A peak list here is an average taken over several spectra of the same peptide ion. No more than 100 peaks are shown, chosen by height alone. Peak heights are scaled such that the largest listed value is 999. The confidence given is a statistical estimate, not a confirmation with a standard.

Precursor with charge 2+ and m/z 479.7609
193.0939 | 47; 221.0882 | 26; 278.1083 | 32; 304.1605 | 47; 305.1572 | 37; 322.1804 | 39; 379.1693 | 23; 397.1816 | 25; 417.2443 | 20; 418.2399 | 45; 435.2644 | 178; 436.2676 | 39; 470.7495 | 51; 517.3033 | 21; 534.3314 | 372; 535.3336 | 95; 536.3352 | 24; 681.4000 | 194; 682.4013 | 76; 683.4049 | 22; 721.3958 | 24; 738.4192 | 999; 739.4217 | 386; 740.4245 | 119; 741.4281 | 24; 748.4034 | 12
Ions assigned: y2 (322.1804), y3 (435.2644), y4 (534.3314), y5 (681.4000), y6 (738.4192), b2 (221.0882), b3 (278.1083), y2-NH3 (305.1572), y3-NH3 (418.2399), y4-NH3 (517.3033), y6-NH3 (721.3958), a2 (193.0939), precursor-H2O++ (470.7495), internal GFV (304.1605), internal GFVI (417.2443), y3 iso1 (436.2676), y4 iso1 (535.3336), y4 iso2 (536.3352), y5 iso1 (682.4013), y5 iso2 (683.4049), y6 iso1 (739.4217), y6 iso2 (740.4245), y6 iso3 (741.4281)
ID: GYGFVIFR, secure
Molecular formula: C48H67N11O10 | Matched intensity: 98% | Backbone bonds with an ion: 5 of 7 | Order not fixed by the main ion series: G1-Y2, F7-R8

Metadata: The sample under study is from Zea mays. Fragmentation: CID.